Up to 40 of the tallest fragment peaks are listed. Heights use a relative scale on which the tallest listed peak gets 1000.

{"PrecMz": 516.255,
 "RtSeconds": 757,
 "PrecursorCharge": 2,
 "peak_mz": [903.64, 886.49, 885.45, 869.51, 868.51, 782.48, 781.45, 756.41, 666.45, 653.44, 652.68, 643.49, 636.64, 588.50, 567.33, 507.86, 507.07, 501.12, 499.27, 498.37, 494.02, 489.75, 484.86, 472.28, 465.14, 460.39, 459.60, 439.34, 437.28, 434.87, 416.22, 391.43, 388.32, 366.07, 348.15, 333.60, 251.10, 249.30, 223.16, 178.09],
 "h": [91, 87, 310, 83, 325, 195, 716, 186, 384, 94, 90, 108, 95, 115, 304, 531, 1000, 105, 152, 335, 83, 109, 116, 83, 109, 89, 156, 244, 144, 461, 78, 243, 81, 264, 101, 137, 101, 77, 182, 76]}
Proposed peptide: YSDVKYEK
Confidence in the match: 99%
Runners-up: none close
Modified residues: none
Elemental formula: C47H70N10O16
Backbone bonds with an ion: 7 of 7
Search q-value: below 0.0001
From protein: DNA-directed RNA polymerase subunit beta' (rpoC, P60284)
Residues: 1184-1191
Species: Staphylococcus aureus
Precursor neutral mass: 1030.495 Da
Interpreted peaks:
| m/z | ion |
|---|---|
| 223.16 | a2 |
| 251.10 | b2 |
| 348.15 | b3-H2O |
| 366.07 | b3 |
| 391.43 | y6^2+ |
| 434.87 | y7^2+ |
| 437.28 | a4 |
| 439.34 | y3 |
| 465.14 | b4 |
| 507.07 | parent-H2O^2+ |
| 567.33 | y4 |
| 666.45 | y5 |
| 756.41 | b6 |
| 781.45 | y6 |
| 782.48 | y6 isotope |
| 868.51 | y7 |
| 869.51 | y7 isotope |
| 885.45 | b7 |
| 886.49 | b7 isotope |

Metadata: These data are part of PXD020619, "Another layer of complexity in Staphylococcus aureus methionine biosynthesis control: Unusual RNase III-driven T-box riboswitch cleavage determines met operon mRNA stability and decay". The analysed material came from Staphylococcus aureus subsp. aureus str. Newman. Sample conditions: strain: Newman; material: cells; medium: chemically defined medium without methionine; treatment: methionine addition after methionine deprivation; dose: 10 mM methionine; time: 240 min after methionine addition; method: Orbitrap Elite, label-free. Digestion protease: trypsin. Fragmentation used: CID. Fragments were measured at unit resolution, so match them within 0.5 m/z.